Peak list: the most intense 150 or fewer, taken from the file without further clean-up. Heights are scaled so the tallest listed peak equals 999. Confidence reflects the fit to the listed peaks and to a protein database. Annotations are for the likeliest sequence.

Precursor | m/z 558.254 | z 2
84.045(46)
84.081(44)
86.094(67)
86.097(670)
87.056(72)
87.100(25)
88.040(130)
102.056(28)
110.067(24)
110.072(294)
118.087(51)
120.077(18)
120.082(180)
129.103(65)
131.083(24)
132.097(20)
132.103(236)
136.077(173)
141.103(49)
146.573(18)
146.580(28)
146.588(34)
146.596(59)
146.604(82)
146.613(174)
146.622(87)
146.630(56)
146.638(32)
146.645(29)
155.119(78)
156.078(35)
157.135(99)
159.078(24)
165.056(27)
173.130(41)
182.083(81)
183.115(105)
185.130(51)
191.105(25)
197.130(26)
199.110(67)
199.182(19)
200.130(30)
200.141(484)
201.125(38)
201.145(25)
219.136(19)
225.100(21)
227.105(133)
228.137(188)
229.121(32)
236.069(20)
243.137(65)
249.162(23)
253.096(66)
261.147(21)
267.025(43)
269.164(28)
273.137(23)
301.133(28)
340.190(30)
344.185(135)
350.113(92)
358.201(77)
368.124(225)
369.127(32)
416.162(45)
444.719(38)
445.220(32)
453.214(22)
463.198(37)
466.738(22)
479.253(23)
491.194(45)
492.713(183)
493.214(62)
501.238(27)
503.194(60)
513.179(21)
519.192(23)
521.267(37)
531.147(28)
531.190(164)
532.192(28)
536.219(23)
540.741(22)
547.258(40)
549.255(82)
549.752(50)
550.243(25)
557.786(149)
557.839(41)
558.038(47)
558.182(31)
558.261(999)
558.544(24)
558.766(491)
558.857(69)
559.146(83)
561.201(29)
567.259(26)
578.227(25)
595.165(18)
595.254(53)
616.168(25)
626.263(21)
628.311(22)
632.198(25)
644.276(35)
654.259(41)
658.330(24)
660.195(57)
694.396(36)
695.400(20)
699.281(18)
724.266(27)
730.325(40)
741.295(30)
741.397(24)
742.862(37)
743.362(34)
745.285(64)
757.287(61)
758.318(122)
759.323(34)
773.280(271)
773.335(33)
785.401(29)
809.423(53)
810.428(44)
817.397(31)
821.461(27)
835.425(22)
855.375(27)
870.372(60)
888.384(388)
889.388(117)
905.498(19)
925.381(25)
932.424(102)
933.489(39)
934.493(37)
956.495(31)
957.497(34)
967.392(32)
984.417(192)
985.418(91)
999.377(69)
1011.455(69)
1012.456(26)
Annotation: y1 132.103, y2 261.147, y3 358.201, y4 521.267, y5 658.330, y7 888.384, y8^2 501.238, b2 228.137, b5 595.254, b6 758.318, b7 855.375, b8 984.417, b8^2 492.713, y2-18 243.137, y3-18 340.190, y7-18 870.372, b5-17 578.227, b6-17 741.295, b8-17 967.392, a1 87.056, a2 200.141, a5 567.259, a6 730.325, parent-18^2 549.255, parent^2 558.261, PE-28 internal 199.110, LD-28 internal 201.125, DH-28 internal 225.100, PE internal 227.105, LD internal 229.121, DH internal 253.096, HY-28 internal 273.137, HY internal 301.133, DDH internal 368.124, DHY internal 416.162, DDHY internal 531.190, E-18 immonium 84.045, L/I immonium 86.097, D immonium 88.040, E immonium 102.056, H immonium 110.072, Y immonium 136.077, L/I immonium isotope 87.100, a2 isotope 201.145, DDH internal isotope 369.127, b8^2 isotope 493.214, DDHY internal isotope 532.192, parent-18^2 isotope 549.752, parent^2 isotope 558.766, b6 isotope 759.323, y7 isotope 889.388, b8 isotope 985.418
ID: NLDDHYPEL [near certain]
PTMs: none
Molecular formula: C49H70N12O18
Theoretical neutral mass: 1114.4931 Da
Share of listed intensity explained: 59%
Backbone bonds with an ion: 7 of 8
From protein: Uncharacterized protein C22orf15 (C22orf15, Q8WYQ4)
Measured neutral mass: 1114.493 Da

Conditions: organism=Homo sapiens. Experimental condition: run type: fraction series; strain: SK-N-MC expressing HLA-A*02:01; material: cells; health: Ewing sarcoma; treatment: interferon gamma; dose: 100 IU/mL; time: 24 h; extract: HLA class I peptides (bb7.2 immunoprecipitation); fraction: 9. No protease step here; the peptides were measured undigested. Instrument: Orbitrap Fusion (fragmentation by HCD).